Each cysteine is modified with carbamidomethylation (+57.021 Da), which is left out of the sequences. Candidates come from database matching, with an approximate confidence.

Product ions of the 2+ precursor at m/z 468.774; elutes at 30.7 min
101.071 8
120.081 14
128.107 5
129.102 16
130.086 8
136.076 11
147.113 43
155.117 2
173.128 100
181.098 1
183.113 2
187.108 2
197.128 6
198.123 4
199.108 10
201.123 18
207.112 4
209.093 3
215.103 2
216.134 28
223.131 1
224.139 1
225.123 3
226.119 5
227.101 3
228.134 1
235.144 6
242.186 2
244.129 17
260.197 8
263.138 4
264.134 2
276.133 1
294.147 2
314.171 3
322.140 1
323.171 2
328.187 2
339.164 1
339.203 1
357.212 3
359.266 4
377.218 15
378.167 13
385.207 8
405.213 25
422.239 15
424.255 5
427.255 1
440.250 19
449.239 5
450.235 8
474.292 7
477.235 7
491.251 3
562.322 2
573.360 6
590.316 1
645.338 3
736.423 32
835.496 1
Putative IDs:
  TVYVDVLK | high, 99%
Formula: C44H73N9O13; Explained intensity: 55%; Organism: Homo sapiens; Precursor neutral mass: 935.533 Da
Ion assignments: 129.102 = y1-H2O, 130.086 = y1-NH3, 136.076 = Y immonium, 147.113 = y1, 173.128 = a2, 183.113 = b2-H2O, 187.108 = internal-VD-CO, 201.123 = b2, 215.103 = internal-VD, 235.144 = internal-VY-CO, 242.186 = y2-H2O, 260.197 = y2, 263.138 = internal-VY, 314.171 = internal-VDV, 328.187 = internal-DVL, 359.266 = y3, 378.167 = internal-YVD, 427.255 = internal-VDVL, 474.292 = y4, 477.235 = internal-VYVD, 573.360 = y5, 736.423 = y6, 835.496 = y7

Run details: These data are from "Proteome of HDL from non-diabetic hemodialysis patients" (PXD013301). The sample derives from Homo sapiens. The study characterises the protein composition of HDL particles isolated from plasma of non-diabetic hemodialysis patients and compares it with HDL from healthy potential kidney donors. Label-free quantification identifies HDL proteins that are more or less abundant in hemodialysis patients. Sample details: material: HDL from plasma; clinical group: healthy control (potential kidney donor). Cleavage enzyme: trypsin. Tandem mass spectra were obtained on Q Exactive.